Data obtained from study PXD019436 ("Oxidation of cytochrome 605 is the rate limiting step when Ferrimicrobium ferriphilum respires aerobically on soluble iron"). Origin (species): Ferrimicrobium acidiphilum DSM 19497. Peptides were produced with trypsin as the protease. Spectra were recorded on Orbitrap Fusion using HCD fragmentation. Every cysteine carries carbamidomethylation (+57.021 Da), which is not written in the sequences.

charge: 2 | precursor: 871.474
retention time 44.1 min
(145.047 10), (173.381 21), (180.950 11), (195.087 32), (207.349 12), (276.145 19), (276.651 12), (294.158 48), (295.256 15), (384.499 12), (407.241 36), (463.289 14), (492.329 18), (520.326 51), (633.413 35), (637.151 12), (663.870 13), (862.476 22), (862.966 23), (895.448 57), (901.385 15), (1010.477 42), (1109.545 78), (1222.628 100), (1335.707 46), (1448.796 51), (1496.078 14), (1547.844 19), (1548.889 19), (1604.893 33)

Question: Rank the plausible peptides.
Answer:
#1 HGVLLIVDSVICGFGR (99%)

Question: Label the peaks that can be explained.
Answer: 195.087 = b2, 276.145 = b3-H2O, 294.158 = b3, 407.241 = b4, 492.329 = a5, 520.326 = b5, 633.413 = b6, 862.476 = parent-H2O++, 862.966 = parent-NH3++, 895.448 = y8, 1010.477 = y9, 1109.545 = y10, 1222.628 = y11, 1335.707 = y12, 1448.796 = y13, 1604.893 = y15

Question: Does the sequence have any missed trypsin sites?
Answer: Zero.

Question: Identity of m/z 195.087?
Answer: The identity of the m/z 195.087 peak is b2: the first 2 residues (HG), charge 1+.